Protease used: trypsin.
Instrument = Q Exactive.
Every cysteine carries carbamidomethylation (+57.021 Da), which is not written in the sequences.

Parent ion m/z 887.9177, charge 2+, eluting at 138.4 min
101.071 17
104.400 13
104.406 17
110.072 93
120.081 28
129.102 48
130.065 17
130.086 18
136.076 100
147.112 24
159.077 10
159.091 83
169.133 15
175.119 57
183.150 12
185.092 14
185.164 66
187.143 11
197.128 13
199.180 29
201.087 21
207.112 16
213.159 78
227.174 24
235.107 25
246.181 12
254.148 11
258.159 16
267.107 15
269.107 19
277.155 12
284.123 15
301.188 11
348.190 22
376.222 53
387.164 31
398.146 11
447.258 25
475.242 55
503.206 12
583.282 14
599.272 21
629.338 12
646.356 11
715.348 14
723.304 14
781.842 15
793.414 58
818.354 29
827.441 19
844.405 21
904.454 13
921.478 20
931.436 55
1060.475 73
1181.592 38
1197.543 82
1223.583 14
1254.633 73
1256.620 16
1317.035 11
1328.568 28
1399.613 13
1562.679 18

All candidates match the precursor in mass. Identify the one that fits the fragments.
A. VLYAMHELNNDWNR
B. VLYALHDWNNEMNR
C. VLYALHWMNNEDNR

A (VLYAMHELNNDWNR). How many b and y ions match? 16 for A, 8 for B and 8 for C.

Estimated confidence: 0.99
Interpreted peaks:
ion	m/z
Y immonium	136.076
H immonium	110.072
W immonium	159.091
y9+	1197.543
b2+	213.159
y8+	1060.475
a2+	185.164
y1+	175.119
y7+	931.436
y3+	475.242
b3+	376.222
y6+	818.354
y10+	1328.568
b4+	447.258
int YA	235.107
int LYA	348.190
y9++	599.272
b7+	844.405
int MH	269.107
y12+	1562.679
int YA-CO	207.112
y12++	781.842
int HE	267.107
b6+	715.348
y11+	1399.613
int LY	277.155
int YAMH	503.206
int MHE	398.146